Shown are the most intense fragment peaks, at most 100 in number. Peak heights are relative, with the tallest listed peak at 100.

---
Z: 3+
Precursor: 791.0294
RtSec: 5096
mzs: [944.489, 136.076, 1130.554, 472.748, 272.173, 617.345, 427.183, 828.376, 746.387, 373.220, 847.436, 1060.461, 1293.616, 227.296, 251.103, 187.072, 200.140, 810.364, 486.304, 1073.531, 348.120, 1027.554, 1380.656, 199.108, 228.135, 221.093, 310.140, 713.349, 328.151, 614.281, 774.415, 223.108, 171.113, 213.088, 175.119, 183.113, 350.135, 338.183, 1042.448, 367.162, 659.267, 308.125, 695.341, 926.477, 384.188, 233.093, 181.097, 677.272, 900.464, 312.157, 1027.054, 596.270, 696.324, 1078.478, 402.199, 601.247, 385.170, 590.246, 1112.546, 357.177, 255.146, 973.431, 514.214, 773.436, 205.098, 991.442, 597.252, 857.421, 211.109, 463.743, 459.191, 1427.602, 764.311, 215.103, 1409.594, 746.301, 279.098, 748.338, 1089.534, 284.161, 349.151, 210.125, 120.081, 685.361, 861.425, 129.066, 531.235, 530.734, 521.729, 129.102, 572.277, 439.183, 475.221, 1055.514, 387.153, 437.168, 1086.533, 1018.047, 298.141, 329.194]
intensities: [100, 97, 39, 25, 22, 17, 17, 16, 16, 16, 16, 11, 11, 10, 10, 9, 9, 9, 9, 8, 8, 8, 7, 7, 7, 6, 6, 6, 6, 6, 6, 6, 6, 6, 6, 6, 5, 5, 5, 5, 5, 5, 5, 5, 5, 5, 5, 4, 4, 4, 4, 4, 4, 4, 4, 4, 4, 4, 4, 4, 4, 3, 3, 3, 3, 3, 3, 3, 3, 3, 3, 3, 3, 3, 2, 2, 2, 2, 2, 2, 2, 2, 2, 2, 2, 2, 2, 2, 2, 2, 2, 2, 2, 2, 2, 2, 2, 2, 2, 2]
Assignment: QVSSPDVDYSYGEPTEMLTPR (0.99)
Modified residues: none | Calculated mass: 2370.0686 Da | Mass error: -0.9 ppm | Cleavages seen: 17 of 20 | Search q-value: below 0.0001
Fragment matches:
y8 944.489
imm. Y 136.076
y10 1130.554
y8^2 472.748
y2 272.173
y5 617.345
int PDVD 427.183
b8 828.376
y6 746.387
y3 373.220
y7 847.436
b10-H2O 1060.461
y11 1293.616
int YS 251.103
int GE 187.072
a2 200.140
b8-H2O 810.364
y4 486.304
y9 1073.531
y12 1380.656
int PT 199.108
b2 228.135
int YG 221.093
int EPT-H2O 310.140
b7 713.349
int EPT 328.151
b6 614.281
int YS-CO 223.108
int PT-CO 171.113
int PD 213.088
y1 175.119
int YGE 350.135
int SYG 308.125
b7-H2O 695.341
y8-H2O 926.477
b4-H2O 384.188
int YS-H2O 233.093
int PT-H2O 181.097
int PDV 312.157
b6-H2O 596.270
b7-NH3 696.324
b10 1078.478
b4 402.199
b4-NH3 385.170
int PDVDY 590.246
y10-H2O 1112.546
y2-NH3 255.146
b9-H2O 973.431
b9 991.442
b6-NH3 597.252
b2-NH3 211.109
y8-H2O^2 463.743
int PTEM 459.191
b13 1427.602
int DV 215.103
b13-H2O 1409.594
int DY 279.098
b2-H2O 210.125
int PTEML 572.277
int TEML 475.221
y9-H2O 1055.514
int SSPD 387.153
int SYGE 437.168
b3-NH3 298.141

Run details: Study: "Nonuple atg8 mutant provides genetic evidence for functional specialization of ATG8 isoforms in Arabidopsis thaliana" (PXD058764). Biological source: Arabidopsis thaliana. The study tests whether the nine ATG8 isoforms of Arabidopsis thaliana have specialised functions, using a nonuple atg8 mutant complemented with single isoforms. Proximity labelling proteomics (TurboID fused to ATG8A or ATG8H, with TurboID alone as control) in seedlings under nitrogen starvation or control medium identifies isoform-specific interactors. The sample: strain: Col-0; material: seedlings, 7-day-old; extract: streptavidin pull-down of biotinylated proteins, on-bead trypsin digest. Proteins were cut into peptides with trypsin. Note that the data were acquired on Orbitrap Exploris 480 with HCD fragmentation.